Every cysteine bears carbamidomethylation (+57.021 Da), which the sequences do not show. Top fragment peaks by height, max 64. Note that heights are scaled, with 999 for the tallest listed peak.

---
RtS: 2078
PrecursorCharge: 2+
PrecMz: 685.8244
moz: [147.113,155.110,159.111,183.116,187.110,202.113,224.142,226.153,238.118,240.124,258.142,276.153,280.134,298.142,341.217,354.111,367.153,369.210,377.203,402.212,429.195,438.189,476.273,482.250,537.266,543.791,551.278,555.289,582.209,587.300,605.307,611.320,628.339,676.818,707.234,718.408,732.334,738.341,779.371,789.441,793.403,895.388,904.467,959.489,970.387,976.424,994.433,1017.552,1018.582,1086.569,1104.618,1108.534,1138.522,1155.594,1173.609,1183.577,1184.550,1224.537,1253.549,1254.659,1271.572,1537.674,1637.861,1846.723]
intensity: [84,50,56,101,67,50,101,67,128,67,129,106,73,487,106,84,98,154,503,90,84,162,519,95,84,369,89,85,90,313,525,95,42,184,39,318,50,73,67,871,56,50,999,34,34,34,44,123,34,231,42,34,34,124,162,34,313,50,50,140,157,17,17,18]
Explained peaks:
147.11,y_1 +K
276.15,y_2 +E
377.20,y_3 +T
476.27,y_4 +V
605.31,y_5 +E
718.41,y_6 +L
789.44,y_7 +A
904.47,y_8 +D
1017.55,y_9 +L
1184.55,y_10 +S[+79.9663]
1271.57,y_11 +S
187.11,b_2 +VS
354.11,b_3 +S[+79.9663]
582.21,b_5 +LD
895.39,b_8 +ALE
994.43,b_9 +V
1224.54,b_11 +TE
258.14,y_2-H2O
587.30,y_5-H2O
1086.57,y_10-H3PO4
543.79,y_10-H3PO4++
1173.61,y_11-H3PO4
1253.55,y_11-H2O
369.21,b_4-H3PO4
976.42,b_9-H2O
159.11,a_2
676.82,precursor-H2O++
Candidate peptides:
1. VSS[+79.9663]LDALEVTEK [very high]
Mods: phosphorylation on S3
Calculated mass: 1369.6378 Da
Intensity explained: 69%
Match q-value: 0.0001

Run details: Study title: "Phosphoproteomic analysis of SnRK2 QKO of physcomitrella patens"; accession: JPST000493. Phosphopeptide analysis by LC-MS/MS on a TripleTOF 5600; identification with Mascot and label-free quantification with Skyline. Experimental condition: organism: Physcomitrella patens. Digest: trypsin. Spectra from TripleTOF 5600.